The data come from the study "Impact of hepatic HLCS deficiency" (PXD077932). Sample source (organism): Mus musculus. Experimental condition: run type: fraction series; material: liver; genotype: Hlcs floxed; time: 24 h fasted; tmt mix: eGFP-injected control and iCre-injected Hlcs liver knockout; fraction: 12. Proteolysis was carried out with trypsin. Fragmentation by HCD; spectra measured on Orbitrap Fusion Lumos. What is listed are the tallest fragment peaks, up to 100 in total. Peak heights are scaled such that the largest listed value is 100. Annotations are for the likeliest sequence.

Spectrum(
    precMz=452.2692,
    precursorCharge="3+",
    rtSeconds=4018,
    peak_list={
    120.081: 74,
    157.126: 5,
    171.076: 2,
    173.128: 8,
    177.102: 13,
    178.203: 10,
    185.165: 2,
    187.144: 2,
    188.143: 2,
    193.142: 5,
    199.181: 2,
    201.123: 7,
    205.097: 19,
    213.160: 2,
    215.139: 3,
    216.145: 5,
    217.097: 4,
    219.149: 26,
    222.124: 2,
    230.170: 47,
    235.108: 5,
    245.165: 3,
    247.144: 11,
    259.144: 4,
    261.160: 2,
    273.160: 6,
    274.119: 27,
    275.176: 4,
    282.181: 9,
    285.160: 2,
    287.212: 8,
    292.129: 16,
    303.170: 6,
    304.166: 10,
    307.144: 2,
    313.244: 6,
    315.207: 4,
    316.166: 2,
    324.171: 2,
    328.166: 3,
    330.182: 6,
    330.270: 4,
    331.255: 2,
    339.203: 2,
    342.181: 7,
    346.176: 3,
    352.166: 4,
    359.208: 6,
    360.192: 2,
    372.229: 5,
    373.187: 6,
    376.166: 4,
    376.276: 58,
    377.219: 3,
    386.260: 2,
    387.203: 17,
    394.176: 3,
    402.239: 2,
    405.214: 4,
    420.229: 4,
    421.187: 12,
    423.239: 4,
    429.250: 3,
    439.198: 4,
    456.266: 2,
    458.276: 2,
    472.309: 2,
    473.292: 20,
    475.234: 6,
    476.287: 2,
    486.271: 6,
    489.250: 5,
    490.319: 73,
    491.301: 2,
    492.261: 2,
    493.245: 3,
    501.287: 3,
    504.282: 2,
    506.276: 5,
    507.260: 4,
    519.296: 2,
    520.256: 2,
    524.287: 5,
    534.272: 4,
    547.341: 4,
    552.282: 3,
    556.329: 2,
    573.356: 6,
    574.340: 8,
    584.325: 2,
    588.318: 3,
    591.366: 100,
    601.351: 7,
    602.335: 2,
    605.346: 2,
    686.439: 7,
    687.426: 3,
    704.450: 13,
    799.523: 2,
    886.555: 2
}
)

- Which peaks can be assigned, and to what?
  376.276 -> y1, 490.319 -> y2, 591.366 -> y3, 704.450 -> y4, 247.144 -> b2, 304.166 -> b3, 472.309 -> y2-H2O, 473.292 -> y2-NH3, 573.356 -> y3-H2O, 574.340 -> y3-NH3, 686.439 -> y4-H2O, 687.426 -> y4-NH3, 799.523 -> y5-H2O, 886.555 -> y6-H2O, 520.256 -> b5-H2O, 219.149 -> a2, 173.128 -> internal-SL-CO, 177.102 -> internal-FG-CO, 187.144 -> internal-IT-CO, 201.123 -> internal-SL, 205.097 -> internal-FG, 215.139 -> internal-IT, 217.097 -> internal-FS-H2O, 235.108 -> internal-FS, 274.119 -> internal-GFS-H2O, 292.129 -> internal-GFS, 352.166 -> internal-FGF, 405.214 -> internal-GFSL, 439.198 -> internal-FGFS, 120.081 -> Imm-F, 230.170 -> whole tag

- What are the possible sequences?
  VFGFSLITNK(tmt) [99%]